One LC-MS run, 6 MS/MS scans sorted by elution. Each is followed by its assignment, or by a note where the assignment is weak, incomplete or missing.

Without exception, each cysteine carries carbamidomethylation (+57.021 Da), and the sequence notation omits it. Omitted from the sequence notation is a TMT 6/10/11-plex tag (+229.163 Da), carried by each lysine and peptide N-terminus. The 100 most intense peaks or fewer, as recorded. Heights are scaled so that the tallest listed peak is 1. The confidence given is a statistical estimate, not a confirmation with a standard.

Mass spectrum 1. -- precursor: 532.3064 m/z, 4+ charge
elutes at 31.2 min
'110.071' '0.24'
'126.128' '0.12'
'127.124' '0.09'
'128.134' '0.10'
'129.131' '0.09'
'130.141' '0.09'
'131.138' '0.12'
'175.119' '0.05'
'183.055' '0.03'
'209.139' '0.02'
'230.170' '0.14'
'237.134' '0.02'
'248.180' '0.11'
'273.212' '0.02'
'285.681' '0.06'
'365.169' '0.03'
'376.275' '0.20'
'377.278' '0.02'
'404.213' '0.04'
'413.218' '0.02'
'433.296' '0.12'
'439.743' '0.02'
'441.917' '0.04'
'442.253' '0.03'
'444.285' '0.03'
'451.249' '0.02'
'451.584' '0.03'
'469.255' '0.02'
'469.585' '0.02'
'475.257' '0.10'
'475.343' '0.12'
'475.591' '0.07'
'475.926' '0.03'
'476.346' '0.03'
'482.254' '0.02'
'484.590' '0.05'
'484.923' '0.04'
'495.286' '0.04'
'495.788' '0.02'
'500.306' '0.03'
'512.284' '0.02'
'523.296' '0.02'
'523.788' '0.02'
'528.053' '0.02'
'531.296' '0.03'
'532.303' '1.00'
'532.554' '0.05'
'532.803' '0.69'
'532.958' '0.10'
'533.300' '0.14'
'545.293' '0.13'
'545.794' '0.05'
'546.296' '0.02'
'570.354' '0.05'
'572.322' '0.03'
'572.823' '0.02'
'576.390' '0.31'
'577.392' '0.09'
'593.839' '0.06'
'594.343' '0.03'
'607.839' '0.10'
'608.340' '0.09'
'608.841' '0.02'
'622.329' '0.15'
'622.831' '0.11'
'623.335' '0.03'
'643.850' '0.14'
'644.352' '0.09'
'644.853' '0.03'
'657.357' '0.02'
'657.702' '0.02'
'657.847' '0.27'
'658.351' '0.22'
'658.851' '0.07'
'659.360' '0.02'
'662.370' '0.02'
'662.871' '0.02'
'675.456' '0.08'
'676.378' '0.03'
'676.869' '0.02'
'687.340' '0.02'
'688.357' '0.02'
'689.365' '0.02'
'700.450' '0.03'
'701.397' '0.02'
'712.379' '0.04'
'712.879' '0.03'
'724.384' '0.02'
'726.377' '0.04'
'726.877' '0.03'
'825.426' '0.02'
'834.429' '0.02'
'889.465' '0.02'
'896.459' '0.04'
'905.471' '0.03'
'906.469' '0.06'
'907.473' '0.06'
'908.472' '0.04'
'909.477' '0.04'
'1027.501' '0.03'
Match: HDLETAMHVKEK isolated at M+1
Estimated confidence: uncertain
Assigned peaks: immonium H at 110.07, reporter at 126.13, reporter at 127.12, reporter at 128.13, reporter at 129.13, reporter at 130.14, reporter at 131.14, whole tag at 230.17, y_1 at 376.28, y_1 iso1 at 377.28, b_5-H2O++ at 404.21, b_5++ at 413.22, b_2 at 482.25, b_4 at 724.38, b_5 at 825.43, b_6 at 896.46, b_7 at 1027.50

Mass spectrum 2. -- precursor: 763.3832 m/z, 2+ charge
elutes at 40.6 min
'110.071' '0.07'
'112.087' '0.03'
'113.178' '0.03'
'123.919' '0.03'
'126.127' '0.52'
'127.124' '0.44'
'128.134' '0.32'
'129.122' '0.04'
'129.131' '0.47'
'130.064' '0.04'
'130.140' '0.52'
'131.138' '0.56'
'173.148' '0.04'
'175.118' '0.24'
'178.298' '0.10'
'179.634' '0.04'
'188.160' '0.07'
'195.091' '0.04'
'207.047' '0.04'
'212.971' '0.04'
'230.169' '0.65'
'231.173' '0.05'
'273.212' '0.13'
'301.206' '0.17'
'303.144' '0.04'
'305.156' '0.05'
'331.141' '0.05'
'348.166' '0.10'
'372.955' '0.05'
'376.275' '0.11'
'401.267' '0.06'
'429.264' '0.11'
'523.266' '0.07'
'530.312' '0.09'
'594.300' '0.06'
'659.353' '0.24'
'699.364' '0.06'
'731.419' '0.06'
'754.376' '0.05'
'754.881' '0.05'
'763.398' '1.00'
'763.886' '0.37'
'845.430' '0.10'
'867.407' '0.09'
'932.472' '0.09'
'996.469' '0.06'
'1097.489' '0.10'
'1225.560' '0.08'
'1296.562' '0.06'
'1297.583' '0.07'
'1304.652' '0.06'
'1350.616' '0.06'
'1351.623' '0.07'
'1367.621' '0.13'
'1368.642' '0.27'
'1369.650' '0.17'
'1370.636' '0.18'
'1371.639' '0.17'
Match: AQTEWSAGTW(kyn)R
Estimated confidence: probable
Chemical formula: C64[13C]4H101N18[15N]O21
Cleavages seen: 8 of 10
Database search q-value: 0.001
Taxon: Mus musculus
Assigned peaks: immonium R-NH3 at 112.09, reporter at 126.13, reporter at 127.12, reporter at 128.13, reporter at 129.13, reporter at 130.14, reporter at 131.14, y_1 at 175.12, whole tag at 230.17, whole tag iso1 at 231.17, a_1 at 273.21, b_1 at 301.21, y_2-NH3 at 348.17, a_2 at 401.27, b_2 at 429.26, y_4 at 523.27, b_3 at 530.31, y_5 at 594.30, b_4 at 659.35, precursor-H2O++ at 754.38, precursor-H2O++ iso1 at 754.88, b_5 at 845.43, y_7 at 867.41, b_6 at 932.47, y_8 at 996.47, y_9 at 1097.49, y_10 at 1225.56, b_10 at 1351.62

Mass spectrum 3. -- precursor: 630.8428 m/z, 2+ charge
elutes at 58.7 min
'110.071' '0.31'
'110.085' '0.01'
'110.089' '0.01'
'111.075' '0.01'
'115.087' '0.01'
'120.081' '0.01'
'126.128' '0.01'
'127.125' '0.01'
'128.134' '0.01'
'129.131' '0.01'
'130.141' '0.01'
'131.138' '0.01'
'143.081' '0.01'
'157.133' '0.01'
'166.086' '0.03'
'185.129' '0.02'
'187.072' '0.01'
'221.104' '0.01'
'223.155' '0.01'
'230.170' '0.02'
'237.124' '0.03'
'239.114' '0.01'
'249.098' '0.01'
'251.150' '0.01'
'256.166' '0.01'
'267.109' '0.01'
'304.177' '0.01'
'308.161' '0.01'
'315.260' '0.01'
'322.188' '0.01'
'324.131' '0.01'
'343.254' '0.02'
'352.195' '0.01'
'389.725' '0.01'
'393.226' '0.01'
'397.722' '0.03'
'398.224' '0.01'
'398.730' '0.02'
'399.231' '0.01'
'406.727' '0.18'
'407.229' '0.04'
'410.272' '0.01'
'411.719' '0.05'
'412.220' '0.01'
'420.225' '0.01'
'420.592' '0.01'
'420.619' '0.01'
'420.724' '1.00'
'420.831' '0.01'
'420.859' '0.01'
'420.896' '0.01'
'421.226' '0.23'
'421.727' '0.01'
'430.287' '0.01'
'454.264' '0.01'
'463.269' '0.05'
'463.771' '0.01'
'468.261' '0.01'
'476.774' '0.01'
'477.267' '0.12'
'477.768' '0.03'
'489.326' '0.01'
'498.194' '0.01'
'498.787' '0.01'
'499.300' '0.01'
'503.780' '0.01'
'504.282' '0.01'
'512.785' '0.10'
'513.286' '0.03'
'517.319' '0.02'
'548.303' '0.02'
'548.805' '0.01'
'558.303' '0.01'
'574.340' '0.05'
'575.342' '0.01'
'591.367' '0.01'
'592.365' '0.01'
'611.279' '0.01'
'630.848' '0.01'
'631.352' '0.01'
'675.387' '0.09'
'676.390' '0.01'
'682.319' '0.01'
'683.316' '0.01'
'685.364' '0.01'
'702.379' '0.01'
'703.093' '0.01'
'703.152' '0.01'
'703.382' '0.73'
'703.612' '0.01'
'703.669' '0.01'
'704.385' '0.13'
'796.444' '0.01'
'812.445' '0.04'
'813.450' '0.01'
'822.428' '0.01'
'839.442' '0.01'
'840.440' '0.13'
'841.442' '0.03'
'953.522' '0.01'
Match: LSSGEHIAAF
Estimated confidence: secure
Chemical formula: C54[13C]4H90N13[15N]O17
Cleavages seen: 9 of 9
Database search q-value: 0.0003
Taxon: Mus musculus
Assigned peaks: immonium H at 110.07, immonium H iso1 at 111.08, int AA-CO at 115.09, immonium F at 120.08, reporter at 126.13, reporter at 127.13, reporter at 128.13, reporter at 129.13, reporter at 130.14, reporter at 131.14, int AA at 143.08, int IA-CO at 157.13, y_1 at 166.09, int IA at 185.13, int GE at 187.07, int HI-CO at 223.16, whole tag at 230.17, y_2 at 237.12, int EH-CO at 239.11, int EH-H2O at 249.10, int HI at 251.15, int IAA at 256.17, int EH at 267.11, y_3 at 308.16, a_1 at 315.26, int HIA at 322.19, int GEH at 324.13, b_1 at 343.25, int HIAA at 393.23, b_6-H2O++ at 411.72, b_6-H2O++ iso1 at 412.22, b_6++ at 420.72, b_2 at 430.29, b_7-H2O++ at 468.26, b_7++ at 477.27, b_7++ iso1 at 477.77, a_3 at 489.33, b_8-H2O++ at 503.78, b_8-H2O++ iso1 at 504.28, b_8++ at 512.79, b_8++ iso1 at 513.29, b_3 at 517.32, b_9++ at 548.30, b_9++ iso1 at 548.81, y_5 at 558.30, b_4 at 574.34, b_4 iso1 at 575.34, a_5 at 675.39, a_5 iso1 at 676.39, b_5 at 703.38, b_5 iso1 at 704.39, a_6 at 812.45, a_6 iso1 at 813.45, b_6-H2O at 822.43, b_6 at 840.44, b_6 iso1 at 841.44, b_7 at 953.52

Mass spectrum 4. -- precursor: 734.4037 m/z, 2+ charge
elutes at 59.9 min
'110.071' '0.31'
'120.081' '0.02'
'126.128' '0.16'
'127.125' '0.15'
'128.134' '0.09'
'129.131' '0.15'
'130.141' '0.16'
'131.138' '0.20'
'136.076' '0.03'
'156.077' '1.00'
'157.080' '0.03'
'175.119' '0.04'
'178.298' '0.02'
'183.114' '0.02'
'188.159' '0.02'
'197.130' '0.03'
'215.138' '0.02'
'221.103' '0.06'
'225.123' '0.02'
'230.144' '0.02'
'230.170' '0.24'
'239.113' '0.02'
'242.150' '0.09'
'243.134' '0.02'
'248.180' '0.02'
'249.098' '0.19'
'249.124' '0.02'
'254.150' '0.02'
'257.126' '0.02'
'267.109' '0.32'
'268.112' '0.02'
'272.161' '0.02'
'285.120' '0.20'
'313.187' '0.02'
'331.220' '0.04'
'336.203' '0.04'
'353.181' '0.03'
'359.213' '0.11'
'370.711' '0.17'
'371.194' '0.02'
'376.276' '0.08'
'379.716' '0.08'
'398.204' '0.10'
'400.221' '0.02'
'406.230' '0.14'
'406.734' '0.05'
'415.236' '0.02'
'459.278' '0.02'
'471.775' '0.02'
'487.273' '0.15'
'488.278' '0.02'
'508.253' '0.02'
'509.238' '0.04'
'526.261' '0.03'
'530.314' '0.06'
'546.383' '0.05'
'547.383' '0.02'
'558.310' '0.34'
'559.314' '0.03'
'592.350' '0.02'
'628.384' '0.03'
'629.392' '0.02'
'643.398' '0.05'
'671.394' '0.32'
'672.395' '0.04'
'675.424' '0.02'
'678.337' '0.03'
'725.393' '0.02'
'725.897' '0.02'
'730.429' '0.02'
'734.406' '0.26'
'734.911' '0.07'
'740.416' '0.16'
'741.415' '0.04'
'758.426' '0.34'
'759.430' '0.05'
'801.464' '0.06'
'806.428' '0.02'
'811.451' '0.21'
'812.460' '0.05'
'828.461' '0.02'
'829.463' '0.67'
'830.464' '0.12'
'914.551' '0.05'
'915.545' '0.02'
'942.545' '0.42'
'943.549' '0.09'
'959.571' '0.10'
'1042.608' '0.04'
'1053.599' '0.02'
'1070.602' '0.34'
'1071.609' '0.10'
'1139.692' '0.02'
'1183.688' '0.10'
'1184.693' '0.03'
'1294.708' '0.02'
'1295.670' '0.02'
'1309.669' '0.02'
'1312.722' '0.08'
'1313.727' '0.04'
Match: EQALSALQLEH
Estimated confidence: secure
Chemical formula: C61[13C]4H107N16[15N]O21
Cleavages seen: 10 of 10
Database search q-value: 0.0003
Taxon: Mus musculus
Assigned peaks: immonium H at 110.07, reporter at 126.13, reporter at 127.13, reporter at 128.13, reporter at 129.13, reporter at 130.14, reporter at 131.14, y_1 at 156.08, y_1 iso1 at 157.08, int LE-CO at 215.14, int LE-H2O at 225.12, whole tag at 230.17, int LQ at 242.15, int LE at 243.13, int ALS-H2O at 254.15, y_2-H2O at 267.11, y_2-H2O iso1 at 268.11, int ALS at 272.16, y_2 at 285.12, int QAL at 313.19, a_1 at 331.22, int QLE-H2O at 353.18, b_1 at 359.21, int QLE at 371.19, y_3 at 398.20, int QALS at 400.22, a_2 at 459.28, b_2 at 487.27, b_2 iso1 at 488.28, y_4-H2O at 508.25, y_4-NH3 at 509.24, y_4 at 526.26, a_3 at 530.31, b_3 at 558.31, b_3 iso1 at 559.31, a_4 at 643.40, b_4 at 671.39, b_4 iso1 at 672.40, precursor-H2O++ at 725.39, precursor-H2O++ iso1 at 725.90, a_5 at 730.43, precursor++ at 734.41, precursor++ iso1 at 734.91, b_5-H2O at 740.42, b_5-H2O iso1 at 741.42, b_5 at 758.43, b_5 iso1 at 759.43, a_6 at 801.46, b_6-H2O at 811.45, b_6-H2O iso1 at 812.46, b_6 at 829.46, b_6 iso1 at 830.46, a_7 at 914.55, b_7 at 942.55, b_7 iso1 at 943.55, a_8 at 1042.61, b_8 at 1070.60, b_8 iso1 at 1071.61, b_9 at 1183.69, b_9 iso1 at 1184.69, b_10 at 1312.72, b_10 iso1 at 1313.73

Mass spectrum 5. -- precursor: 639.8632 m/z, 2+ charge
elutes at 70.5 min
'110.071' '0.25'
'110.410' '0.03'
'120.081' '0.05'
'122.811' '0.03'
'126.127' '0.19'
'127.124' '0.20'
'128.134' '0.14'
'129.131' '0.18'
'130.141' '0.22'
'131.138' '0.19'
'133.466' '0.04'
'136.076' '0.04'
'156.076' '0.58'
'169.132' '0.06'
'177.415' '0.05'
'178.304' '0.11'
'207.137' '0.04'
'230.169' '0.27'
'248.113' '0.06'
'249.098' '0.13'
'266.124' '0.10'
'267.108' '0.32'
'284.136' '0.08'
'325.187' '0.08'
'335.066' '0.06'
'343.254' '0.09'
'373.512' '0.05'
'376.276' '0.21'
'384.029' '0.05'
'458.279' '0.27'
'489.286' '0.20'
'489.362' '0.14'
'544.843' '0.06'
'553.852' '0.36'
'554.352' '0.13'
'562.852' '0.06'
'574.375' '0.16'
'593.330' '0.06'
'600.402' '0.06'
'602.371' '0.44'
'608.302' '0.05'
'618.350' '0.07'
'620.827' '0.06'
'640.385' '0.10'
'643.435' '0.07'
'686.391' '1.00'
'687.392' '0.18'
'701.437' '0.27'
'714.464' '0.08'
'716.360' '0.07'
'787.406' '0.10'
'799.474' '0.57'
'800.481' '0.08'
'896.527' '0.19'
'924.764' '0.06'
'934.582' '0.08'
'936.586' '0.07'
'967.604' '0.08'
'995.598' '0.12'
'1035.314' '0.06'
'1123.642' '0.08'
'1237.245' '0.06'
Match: LDLDIPVQH
Estimated confidence: uncertain
Other possibilities: LDLDLPVQH [uncertain]
The sequence fits with Ile and with Leu.
Assigned peaks for the first candidate: immonium H at 110.07, reporter at 126.13, reporter at 127.12, reporter at 128.13, reporter at 129.13, reporter at 130.14, reporter at 131.14, y_1 at 156.08, whole tag at 230.17, y_2-H2O at 266.12, y_2-NH3 at 267.11, y_2 at 284.14, int PVQ at 325.19, b_1 at 343.25, b_2 at 458.28, y_5 at 593.33, b_4 at 686.39, b_4 iso1 at 687.39, b_5 at 799.47, b_5 iso1 at 800.48, b_6 at 896.53, a_7 at 967.60, b_7 at 995.60, b_8 at 1123.64

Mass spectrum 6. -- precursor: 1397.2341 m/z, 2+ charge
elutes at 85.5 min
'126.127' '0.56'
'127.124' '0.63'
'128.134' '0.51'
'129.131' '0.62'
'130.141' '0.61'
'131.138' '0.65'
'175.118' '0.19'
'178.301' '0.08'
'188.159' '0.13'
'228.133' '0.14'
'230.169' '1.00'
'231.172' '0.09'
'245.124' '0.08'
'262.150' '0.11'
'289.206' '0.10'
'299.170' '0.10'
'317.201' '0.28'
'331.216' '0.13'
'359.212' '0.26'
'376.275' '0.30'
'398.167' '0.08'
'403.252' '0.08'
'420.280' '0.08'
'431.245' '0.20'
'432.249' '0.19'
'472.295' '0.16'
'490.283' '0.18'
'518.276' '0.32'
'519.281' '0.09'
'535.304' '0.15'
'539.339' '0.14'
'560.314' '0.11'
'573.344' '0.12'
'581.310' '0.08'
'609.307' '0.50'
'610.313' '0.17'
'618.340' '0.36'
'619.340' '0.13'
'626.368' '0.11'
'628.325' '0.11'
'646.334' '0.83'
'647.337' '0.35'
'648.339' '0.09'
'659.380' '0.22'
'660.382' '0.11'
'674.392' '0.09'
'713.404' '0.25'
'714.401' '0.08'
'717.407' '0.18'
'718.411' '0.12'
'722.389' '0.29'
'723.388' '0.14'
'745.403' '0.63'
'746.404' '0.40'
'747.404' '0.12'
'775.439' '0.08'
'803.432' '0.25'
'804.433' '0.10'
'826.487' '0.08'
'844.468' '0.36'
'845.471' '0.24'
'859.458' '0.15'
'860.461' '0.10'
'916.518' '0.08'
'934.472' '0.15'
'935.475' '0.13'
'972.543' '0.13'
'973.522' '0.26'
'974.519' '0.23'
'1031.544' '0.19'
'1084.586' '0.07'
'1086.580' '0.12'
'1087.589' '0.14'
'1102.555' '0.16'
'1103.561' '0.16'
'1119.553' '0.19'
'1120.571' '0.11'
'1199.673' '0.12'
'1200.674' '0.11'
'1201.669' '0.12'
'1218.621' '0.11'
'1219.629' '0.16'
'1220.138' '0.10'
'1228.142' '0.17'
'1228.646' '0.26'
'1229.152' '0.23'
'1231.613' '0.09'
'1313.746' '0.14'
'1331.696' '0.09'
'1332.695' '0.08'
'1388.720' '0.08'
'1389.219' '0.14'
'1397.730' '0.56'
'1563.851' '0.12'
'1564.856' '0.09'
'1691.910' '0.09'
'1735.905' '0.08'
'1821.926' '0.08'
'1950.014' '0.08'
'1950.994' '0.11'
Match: SNSQVVEEQSYLLN(deam)IAEVQAVSR
Estimated confidence: uncertain
Other possibilities: SNSQVVEEQSYLLNIAEVQAVSR isolated at M+1 [outside chance]
Either deamidation, or the instrument picked a heavier isotope.
Assigned peaks for the first candidate: reporter at 126.13, reporter at 127.12, reporter at 128.13, reporter at 129.13, reporter at 130.14, reporter at 131.14, y_1 at 175.12, int QV at 228.13, whole tag at 230.17, whole tag iso1 at 231.17, y_2-NH3 at 245.12, y_2 at 262.15, a_1 at 289.21, int VQA at 299.17, b_1 at 317.20, a_2 at 403.25, b_2 at 431.25, a_3 at 490.28, b_3 at 518.28, b_3 iso1 at 519.28, y_5 at 560.31, a_4 at 618.34, a_4 iso1 at 619.34, b_4-H2O at 628.33, b_4 at 646.33, b_4 iso1 at 647.34, b_4 iso2 at 648.34, y_6 at 659.38, y_6 iso1 at 660.38, a_5 at 717.41, a_5 iso1 at 718.41, b_5 at 745.40, b_5 iso1 at 746.40, b_5 iso2 at 747.40, b_6 at 844.47, b_6 iso1 at 845.47, y_8 at 859.46, y_8 iso1 at 860.46, y_9 at 972.54, b_7 at 973.52, b_7 iso1 at 974.52, y_10 at 1087.59, b_8 at 1102.56, b_8 iso1 at 1103.56, y_12 at 1313.75, precursor-NH3++ at 1388.72, precursor-NH3++ iso1 at 1389.22, y_14 at 1563.85, y_14 iso1 at 1564.86, y_15 at 1691.91, b_14 at 1821.93, y_17 at 1950.01

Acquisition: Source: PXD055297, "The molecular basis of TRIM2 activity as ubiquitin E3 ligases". Organisms in this study: Homo sapiens and Mus musculus. The digesting enzyme was trypsin. The experiment used HCD for fragmentation.